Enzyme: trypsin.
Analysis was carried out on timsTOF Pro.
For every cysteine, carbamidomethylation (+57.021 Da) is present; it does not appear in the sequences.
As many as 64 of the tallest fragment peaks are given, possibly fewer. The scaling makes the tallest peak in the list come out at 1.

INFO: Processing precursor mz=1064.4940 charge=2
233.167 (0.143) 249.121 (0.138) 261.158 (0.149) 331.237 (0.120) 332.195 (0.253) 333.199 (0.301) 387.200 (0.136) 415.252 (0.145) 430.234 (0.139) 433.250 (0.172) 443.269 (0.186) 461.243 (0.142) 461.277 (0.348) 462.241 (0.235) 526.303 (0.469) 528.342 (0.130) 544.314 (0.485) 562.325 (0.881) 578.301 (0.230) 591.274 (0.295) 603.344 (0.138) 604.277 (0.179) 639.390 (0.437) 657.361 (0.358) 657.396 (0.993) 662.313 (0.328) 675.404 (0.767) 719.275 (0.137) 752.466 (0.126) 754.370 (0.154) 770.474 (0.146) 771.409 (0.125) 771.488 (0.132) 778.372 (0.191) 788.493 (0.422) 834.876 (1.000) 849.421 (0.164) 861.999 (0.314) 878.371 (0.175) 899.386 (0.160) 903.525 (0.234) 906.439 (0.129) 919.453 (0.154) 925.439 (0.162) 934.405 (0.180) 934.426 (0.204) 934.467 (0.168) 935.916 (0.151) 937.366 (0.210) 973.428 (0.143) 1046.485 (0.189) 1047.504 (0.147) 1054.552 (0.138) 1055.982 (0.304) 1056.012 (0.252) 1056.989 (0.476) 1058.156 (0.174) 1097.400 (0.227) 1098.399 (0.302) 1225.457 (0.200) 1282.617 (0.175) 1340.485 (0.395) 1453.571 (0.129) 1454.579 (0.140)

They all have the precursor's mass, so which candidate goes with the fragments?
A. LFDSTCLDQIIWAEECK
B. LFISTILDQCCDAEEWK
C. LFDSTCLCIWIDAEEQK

LFISTILDQCCDAEEWK (B).

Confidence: 99%
Fragment annotation: y(2)+ at 333.199, y(3)+ at 462.241, y(4)+ at 591.274, y(5)+ at 662.313, y(7)+ at 937.366, y(8)+ at 1097.400, y(9)+ at 1225.457, y(10)+ at 1340.485, y(11)+ at 1453.571, y(15)++ at 934.405, b(2)+ at 261.158, b(4)+ at 461.277, b(5)+ at 562.325, b(6)+ at 675.404, b(7)+ at 788.493, b(8)+ at 903.525, b(4)-H2O+ at 443.269, b(5)-H2O+ at 544.314, b(6)-H2O+ at 657.396, b(7)-H2O+ at 770.474, a(2)+ at 233.167, p-NH3++ at 1055.982, ISTI internal at 415.252, y(8)+ iso1 at 1098.399, y(11)+ iso1 at 1454.579